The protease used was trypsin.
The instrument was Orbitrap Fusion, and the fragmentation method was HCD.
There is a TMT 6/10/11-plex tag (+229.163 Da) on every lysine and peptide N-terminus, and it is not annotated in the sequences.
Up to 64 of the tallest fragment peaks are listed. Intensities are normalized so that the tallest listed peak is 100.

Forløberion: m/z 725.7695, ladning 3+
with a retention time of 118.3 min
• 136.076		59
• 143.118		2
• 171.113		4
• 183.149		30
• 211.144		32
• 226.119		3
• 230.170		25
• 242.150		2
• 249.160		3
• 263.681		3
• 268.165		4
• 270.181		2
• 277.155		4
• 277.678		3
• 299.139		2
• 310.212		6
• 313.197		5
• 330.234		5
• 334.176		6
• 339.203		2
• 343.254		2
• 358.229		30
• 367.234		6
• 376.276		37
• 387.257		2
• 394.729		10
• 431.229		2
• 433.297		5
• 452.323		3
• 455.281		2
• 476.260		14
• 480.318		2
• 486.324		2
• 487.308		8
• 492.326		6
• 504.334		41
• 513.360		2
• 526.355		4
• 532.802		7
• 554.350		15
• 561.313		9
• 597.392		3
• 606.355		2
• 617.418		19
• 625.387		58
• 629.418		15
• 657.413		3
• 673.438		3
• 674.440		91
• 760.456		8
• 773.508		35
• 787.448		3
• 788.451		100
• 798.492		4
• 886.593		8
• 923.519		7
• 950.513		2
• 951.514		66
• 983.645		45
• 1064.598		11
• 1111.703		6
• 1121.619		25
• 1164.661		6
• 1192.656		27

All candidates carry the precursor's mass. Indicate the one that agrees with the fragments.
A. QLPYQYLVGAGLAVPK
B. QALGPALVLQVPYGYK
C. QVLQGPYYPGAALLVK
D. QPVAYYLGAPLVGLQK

Answer: D

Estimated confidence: firm
Labelled peaks: 788.451 b5, 674.440 y4, 951.514 b6, 136.076 imm Y, 625.387 b4, 983.645 y7, 504.334 y2, 376.276 y1, 773.508 y5, 211.144 PL internal, 358.229 b1, 183.149 PL-CO internal, 1192.656 b9, 1121.619 b8, 230.170 cleaved tag, 617.418 y3, 554.350 b3, 1064.598 b7, 886.593 y6, 760.456 a5, 487.308 y2-NH3, 923.519 a6, 367.234 PLVG internal, 334.176 VAY internal, 310.212 PLV internal, 492.326 y7 2+, 1111.703 y9, 1164.661 a9, 330.234 a1, 171.113 VA internal, 526.355 a3, 268.165 PVA internal, 277.155 YL internal, 597.392 a4, 249.160 YL-CO internal, 226.119 GAP internal, 657.413 y4-NH3, 486.324 y2-H2O, 387.257 y5 2+, 455.281 b2, 480.318 PLVGL internal, 339.203 LGAP internal, 431.229 PVAY internal, 242.150 LQ internal, 143.118 VA-CO internal, 270.181 LVG internal